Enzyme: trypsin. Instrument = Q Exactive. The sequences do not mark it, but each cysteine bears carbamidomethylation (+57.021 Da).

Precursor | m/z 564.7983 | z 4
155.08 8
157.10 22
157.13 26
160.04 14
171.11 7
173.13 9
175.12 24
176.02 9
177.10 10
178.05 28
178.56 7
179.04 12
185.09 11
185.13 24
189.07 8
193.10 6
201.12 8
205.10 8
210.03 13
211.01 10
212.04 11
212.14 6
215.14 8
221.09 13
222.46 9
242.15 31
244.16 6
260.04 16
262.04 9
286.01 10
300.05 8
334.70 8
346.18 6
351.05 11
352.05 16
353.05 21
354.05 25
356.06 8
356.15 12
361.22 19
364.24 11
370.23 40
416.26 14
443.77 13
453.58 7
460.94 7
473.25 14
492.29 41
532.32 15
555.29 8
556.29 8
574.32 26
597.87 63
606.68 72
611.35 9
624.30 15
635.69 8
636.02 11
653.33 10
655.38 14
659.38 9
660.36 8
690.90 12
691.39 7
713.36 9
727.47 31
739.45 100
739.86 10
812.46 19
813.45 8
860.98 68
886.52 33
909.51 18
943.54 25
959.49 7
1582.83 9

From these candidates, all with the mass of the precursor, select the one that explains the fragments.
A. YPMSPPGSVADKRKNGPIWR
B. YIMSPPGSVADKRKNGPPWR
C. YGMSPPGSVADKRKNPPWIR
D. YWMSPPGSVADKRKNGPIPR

C, i.e. YGMSPPGSVADKRKNPPWIR. Matched b and y ions: 1 for A, 1 for B, 13 for C and 1 for D.

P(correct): 99%
Peaks accounted for:
y1	175.12
a2	193.10
b2	221.09
y5(2+)	334.70
y11(3+)	460.94
y15(3+)	574.32
y9(2+)	597.87
y16(3+)	606.68
y17(3+)	635.69
y17(3+) iso1	636.02
y10(2+)	655.38
y11(2+)	690.90
y14(2+)	812.46
y15(2+)	860.98
y16(2+)	909.51